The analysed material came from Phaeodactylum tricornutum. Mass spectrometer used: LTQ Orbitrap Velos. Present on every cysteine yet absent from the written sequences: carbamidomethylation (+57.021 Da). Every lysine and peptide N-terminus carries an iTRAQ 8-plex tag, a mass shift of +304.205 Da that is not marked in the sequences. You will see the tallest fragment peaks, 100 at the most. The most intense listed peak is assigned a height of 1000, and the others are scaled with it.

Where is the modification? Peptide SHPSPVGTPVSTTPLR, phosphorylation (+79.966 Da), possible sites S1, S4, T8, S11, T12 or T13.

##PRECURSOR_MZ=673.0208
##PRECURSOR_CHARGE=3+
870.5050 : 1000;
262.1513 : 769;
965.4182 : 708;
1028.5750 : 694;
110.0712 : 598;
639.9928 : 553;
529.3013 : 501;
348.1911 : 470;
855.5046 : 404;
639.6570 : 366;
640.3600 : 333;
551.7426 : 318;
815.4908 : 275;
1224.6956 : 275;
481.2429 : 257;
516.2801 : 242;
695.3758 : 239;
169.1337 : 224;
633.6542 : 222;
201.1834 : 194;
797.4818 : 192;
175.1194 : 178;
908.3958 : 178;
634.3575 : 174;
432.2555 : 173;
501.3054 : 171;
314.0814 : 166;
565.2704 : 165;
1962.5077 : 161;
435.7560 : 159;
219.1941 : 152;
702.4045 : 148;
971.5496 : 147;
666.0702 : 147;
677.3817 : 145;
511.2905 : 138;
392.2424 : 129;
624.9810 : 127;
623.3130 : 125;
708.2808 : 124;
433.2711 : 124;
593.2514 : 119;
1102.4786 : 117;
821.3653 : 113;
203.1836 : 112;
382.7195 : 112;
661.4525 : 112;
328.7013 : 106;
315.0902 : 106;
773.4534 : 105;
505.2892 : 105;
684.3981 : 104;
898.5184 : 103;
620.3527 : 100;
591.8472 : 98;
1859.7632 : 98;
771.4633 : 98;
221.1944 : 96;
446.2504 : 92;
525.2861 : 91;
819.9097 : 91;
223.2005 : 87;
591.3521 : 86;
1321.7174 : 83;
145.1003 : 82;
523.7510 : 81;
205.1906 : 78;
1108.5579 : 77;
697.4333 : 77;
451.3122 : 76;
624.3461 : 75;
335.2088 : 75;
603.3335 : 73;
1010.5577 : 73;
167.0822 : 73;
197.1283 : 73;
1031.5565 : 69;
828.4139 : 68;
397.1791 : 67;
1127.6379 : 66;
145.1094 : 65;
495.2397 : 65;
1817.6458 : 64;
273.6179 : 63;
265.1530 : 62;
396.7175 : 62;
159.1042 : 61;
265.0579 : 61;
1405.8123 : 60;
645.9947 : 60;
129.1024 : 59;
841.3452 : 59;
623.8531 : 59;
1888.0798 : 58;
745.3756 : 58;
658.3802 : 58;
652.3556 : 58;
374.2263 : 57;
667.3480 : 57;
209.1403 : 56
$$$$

Putting the modification on S4 matches b_2++ at 265.1530, b_1+ at 392.2424 and b_2+ at 529.3013; putting it on S1 does not. The assignment to S4 agrees with y_9+ at 971.5496, y_10+ at 1028.5750 and y_12+ at 1224.6956, while the assignment to T8 does not. Take y_8+ at 870.5050, y_10+ at 1028.5750 and y_12+ at 1224.6956: this evidence fits S4 and not S11. The modification is placed on S4, which gives SHPS(+79.97)PVGTPVSTTPLR.

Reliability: 99%
Fragment matches: [(110.07, "imm. H"), (175.12, "y_1+"), (265.15, "b_2++"), (348.19, "b_4-H3PO4++"), (392.24, "b_1+"), (396.72, "b_5-H3PO4++"), (397.18, "b_4++"), (435.76, "y_8++"), (446.25, "b_6-H3PO4++"), (495.24, "b_6++"), (501.31, "a_2+"), (511.29, "b_2-H2O+"), (523.75, "b_7++"), (525.29, "b_8-H3PO4++"), (529.30, "b_2+"), (565.27, "b_8-H2O++"), (640.36, "precursor-H3PO4+++"), (667.35, "precursor-NH3+++"), (695.38, "b_4-H3PO4+"), (773.45, "y_7+"), (870.51, "y_8+"), (971.55, "y_9+"), (1010.56, "y_10-H2O+"), (1028.58, "y_10+"), (1127.64, "y_11+"), (1224.70, "y_12+")]